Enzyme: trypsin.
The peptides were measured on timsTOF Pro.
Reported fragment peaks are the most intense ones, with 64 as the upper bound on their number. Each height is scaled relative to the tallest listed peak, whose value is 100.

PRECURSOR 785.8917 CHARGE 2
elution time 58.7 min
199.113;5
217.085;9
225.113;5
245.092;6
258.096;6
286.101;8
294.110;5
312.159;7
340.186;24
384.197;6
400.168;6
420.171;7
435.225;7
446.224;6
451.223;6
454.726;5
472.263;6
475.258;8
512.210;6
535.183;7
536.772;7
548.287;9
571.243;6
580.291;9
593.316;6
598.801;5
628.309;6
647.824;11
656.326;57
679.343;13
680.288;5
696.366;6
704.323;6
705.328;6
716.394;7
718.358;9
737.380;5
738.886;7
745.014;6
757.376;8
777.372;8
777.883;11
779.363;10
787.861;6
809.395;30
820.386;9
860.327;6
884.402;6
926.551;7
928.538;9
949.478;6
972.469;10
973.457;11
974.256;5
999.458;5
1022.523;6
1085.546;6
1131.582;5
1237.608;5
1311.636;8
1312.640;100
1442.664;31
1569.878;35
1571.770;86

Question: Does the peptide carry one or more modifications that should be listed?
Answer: The answer is no.

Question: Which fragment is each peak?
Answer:
* 548.287 = y(4)
* 809.395 = y(6)
* 972.469 = y(7)
* 1085.546 = y(8)
* 1311.636 = y(10)
* 656.326 = y(10)²⁺
* 1442.664 = y(11)
* 598.801 = y(9)-H2O²⁺
* 777.372 = precursor-NH3²⁺
* 340.186 = internal PEL

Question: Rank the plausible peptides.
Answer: KMPELYNFLMER, firm

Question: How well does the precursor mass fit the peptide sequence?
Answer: The m/z should be 785.8915 in theory, so the error is +0.3 ppm.